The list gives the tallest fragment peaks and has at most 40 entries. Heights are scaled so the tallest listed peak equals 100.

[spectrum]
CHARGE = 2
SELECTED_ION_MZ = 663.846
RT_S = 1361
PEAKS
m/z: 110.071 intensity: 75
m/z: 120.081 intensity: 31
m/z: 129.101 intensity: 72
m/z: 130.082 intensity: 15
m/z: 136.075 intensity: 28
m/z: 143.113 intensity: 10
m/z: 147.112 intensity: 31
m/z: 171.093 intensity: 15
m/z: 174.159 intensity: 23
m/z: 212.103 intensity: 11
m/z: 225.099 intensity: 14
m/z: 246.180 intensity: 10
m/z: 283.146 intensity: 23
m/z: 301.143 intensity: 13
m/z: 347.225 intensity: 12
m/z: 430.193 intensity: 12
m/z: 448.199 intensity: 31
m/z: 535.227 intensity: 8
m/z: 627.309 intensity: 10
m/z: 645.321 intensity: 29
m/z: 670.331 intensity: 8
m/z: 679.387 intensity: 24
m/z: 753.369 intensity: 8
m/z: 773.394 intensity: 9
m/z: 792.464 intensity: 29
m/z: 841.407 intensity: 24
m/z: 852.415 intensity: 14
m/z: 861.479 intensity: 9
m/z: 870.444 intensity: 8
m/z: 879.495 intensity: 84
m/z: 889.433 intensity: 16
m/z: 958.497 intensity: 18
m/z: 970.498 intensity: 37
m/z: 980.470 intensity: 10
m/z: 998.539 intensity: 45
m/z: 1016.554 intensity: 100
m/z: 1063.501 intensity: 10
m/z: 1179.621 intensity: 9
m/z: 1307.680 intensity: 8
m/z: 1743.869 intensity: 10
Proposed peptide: FYHSLGFQTVK
Match confidence: secure
Not ruled out: none in contention
Theoretical neutral mass: 1325.6768 Da
Bonds covered: 9 of 10
Observed mass: 1325.677 Da
Stretches of unproven order: G6-F7
Ions assigned: y1 +K (147.112) | y2 +V (246.180) | y3 +T (347.225) | y6 +GFQ (679.387) | y7 +L (792.464) | y8 +S (879.495) | y9 +H (1016.554) | y10 +Y (1179.621) | b3 +FYH (448.199) | b4 +S (535.227) | b7 +LGF (852.415) | b8 +Q (980.470) | y1-H2O (129.101) | y8-H2O (861.479) | y9-H2O (998.539) | b3-H2O (430.193) | b9-H2O (1063.501) | a2 (283.146) | int HS (225.099) | immonium H (110.071) | immonium F (120.081) | immonium Y (136.075)

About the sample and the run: Cleaved with trypsin.